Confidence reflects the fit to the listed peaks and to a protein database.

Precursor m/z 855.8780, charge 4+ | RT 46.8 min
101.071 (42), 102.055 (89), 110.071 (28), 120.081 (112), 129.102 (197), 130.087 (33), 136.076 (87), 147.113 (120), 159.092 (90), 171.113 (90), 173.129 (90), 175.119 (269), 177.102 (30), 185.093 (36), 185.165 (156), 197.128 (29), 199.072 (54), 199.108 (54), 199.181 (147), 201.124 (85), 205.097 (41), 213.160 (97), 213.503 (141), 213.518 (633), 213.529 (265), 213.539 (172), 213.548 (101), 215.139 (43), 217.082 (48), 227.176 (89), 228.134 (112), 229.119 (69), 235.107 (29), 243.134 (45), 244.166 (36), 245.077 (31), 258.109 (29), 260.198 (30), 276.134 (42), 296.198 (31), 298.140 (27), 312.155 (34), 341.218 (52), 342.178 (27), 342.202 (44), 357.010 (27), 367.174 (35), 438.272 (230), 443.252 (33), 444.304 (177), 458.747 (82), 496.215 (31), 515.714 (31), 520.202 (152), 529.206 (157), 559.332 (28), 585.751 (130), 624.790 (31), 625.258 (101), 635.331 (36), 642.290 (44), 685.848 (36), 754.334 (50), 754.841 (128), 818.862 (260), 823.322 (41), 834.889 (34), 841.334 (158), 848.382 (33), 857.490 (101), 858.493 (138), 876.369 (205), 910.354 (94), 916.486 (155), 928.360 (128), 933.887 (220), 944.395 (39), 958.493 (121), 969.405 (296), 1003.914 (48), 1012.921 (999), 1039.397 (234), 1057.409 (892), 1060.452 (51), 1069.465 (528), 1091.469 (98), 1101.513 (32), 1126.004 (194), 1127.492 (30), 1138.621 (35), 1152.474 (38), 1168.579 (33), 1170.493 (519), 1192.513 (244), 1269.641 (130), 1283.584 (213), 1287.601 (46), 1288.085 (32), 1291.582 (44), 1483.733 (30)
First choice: AASHEESESEILISADDEMEESDVEEDLRR
Match confidence: firm, 99%
Elemental formula: C137H218N38O62S
Calculated monoisotopic mass: 3419.4794 Da
Precursor error: +1.0 ppm
Bonds covered: 18 of 29
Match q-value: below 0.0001
Neutral mass: 3419.483 Da
Stretches of unproven order: A1-H4, S7-E8, M19-D23, V24-E26, L28-R29
Assigned peaks:
y1	175.119
y3	444.304
y4	559.332
y7	916.486
y7^2	458.747
y12^2	754.334
y13^2	818.862
y14^2	876.369
y15^2	933.887
y16^2	969.405
y17^2	1012.921
y18^2	1069.465
y19^2	1126.004
b4	367.174
b5	496.215
b6	625.258
b8	841.334
b9	928.360
b10	1057.409
b10^2	529.206
b11	1170.493
b11^2	585.751
b12	1283.584
b12^2	642.290
y9-17	1101.513
y17-18^2	1003.914
y18-18^2	1060.452
b8-18	823.322
b9-18	910.354
b10-18	1039.397
b10-18^2	520.202
b11-18	1152.474
int(IS-28)	173.129
int(ES-18)	199.072
int(IL-28)	199.181
int(IS)	201.124
int(EI-28)	215.139
int(ES)	217.082
int(IL)	227.176
int(VE)	229.119
int(EI)	243.134
int(DE)	245.077
int(SEIL)	443.252
immonium E	102.055
immonium H	110.071

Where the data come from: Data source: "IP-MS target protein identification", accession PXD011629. Digestion of the proteins employed trypsin. Fragmentation was carried out by HCD.